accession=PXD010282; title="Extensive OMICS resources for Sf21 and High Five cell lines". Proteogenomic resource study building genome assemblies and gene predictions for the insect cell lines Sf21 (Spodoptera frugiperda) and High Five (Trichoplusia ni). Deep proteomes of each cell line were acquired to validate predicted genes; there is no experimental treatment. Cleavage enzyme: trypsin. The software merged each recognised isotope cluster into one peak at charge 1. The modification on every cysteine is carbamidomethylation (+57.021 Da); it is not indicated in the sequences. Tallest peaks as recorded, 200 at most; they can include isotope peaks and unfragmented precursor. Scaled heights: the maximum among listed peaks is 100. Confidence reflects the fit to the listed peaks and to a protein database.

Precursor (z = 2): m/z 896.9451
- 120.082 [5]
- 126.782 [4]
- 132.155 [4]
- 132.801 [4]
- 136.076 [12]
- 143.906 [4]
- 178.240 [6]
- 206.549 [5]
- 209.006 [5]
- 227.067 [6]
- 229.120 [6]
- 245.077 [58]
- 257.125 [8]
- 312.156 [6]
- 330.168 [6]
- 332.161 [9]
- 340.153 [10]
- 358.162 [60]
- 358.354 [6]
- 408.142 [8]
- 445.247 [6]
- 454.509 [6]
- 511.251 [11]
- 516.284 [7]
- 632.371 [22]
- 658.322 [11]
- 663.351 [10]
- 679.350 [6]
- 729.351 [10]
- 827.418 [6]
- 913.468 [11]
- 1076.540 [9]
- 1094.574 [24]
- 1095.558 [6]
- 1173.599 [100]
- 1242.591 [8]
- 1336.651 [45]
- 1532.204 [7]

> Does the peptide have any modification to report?
Negative.

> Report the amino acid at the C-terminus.
Residue: lysine (K).

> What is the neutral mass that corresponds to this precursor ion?
Evaluating 2 × (m/z − 1.00728) gives 1791.876 Da.

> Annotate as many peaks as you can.
511.251 (y4); 658.322 (y5 +F); 729.351 (y6 +A); 913.468 (y8 +AL); 1076.540 (y9 +Y); 1173.599 (y10 +P); 1336.651 (y11 +Y); 245.077 (b2 +ED); 358.162 (b3 +L); 227.067 (b2-18); 340.153 (b3-18); 330.168 (a3); 229.120 (int DL); 332.161 (int PYA); 445.247 (int PYAL); 516.284 (int PYALA); 663.351 (int PYALAF); 120.082 (F immonium); 136.076 (Y immonium)

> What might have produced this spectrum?
EDLVYPYALAFYSNK (0.99)

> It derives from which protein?
Low-density lipoprotein receptor-related protein 6 (LOC113501900, A0A7E5WFU5, Trichoplusia ni), residues 243 to 257.

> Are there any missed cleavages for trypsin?
Missed sites: 0.

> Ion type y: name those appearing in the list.
y4, y5, y6, y8, y9, y10 and y11.